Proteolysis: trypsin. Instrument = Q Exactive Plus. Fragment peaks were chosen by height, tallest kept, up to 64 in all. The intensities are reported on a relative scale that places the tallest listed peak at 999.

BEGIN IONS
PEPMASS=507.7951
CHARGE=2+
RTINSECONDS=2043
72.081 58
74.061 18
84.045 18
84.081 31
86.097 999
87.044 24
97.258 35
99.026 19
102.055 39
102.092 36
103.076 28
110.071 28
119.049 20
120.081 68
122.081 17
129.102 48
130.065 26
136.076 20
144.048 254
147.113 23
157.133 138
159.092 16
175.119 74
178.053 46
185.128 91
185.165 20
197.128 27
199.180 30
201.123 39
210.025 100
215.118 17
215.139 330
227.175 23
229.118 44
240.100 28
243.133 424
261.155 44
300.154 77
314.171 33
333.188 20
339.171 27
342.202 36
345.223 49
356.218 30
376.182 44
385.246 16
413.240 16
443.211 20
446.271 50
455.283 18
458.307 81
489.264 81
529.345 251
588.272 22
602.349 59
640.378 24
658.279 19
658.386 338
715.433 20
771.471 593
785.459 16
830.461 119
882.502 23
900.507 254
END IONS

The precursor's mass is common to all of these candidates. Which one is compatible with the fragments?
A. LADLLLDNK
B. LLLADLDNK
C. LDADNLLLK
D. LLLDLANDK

Answer: A (LADLLLDNK). Matches (b and y ions) = 10 for A, 5 for B, 4 for C and 4 for D.

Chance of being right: 0.99
Annotated peaks: imm. K-17 84.081, imm. L/I 86.097, y1-18 129.102, y1 147.113, a2 157.133, b2 185.128, y2 261.155, b3 300.154, internal DLL 342.202, y3 376.182, a4 385.246, b4 413.240, internal DLLL 455.283, y4 489.264, y5 602.349, y6 715.433, y7 830.461